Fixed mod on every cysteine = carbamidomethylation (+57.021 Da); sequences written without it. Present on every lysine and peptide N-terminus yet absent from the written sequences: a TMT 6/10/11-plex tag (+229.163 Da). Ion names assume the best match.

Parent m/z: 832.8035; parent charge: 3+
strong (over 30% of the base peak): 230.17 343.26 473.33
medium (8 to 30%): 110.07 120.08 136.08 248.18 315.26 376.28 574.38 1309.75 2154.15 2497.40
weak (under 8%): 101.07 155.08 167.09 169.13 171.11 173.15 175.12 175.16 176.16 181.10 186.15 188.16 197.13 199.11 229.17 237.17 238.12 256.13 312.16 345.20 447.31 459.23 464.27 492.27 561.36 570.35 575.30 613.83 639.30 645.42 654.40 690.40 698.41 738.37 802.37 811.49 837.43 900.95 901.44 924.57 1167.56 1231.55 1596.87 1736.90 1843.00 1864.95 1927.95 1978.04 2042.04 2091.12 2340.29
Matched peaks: 376.28: y1, 447.31: y2, 561.36: y3, 690.40: y4, 1309.75: y7, 1596.87: y10, 1843.00: y12, 2154.15: y15, 343.26: b1, 654.40: b4, 315.26: a1, 312.16: internal PVD, 459.23: internal PVDF, 120.08: imm(F), 230.17: intact tag
Top candidate: LPVDFVTADKFDENAK (0.99)
Mods: only the fixed ones
Calculated monoisotopic mass: 2495.3880 Da
Precursor error: +0.3 ppm
Cleavages seen: 8 of 15
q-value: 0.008
Protein match: Phosphoglycerate kinase 1 (PGK1, P00558)
Position in protein: 282-297
Organism: Homo sapiens
Measured neutral mass: 2495.389 Da

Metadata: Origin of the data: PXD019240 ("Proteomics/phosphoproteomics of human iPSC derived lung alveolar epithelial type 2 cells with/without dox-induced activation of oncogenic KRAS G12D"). Origin (species): Homo sapiens. Experimental condition: strain: iPSC line with NKX2-1 GFP and SFTPC tdTomato reporters; material: iPSC-derived alveolar epithelial type 2 cells; genotype: doxycycline-inducible KRAS G12D in AAVS1; extract: whole proteome; tmt mix: doxycycline vs vehicle. Protein cleavage by trypsin. The mass spectrometer was Q Exactive HF-X. The peak lists were processed by MaxQuant, which moves fragments of known charge to their 1+ m/z.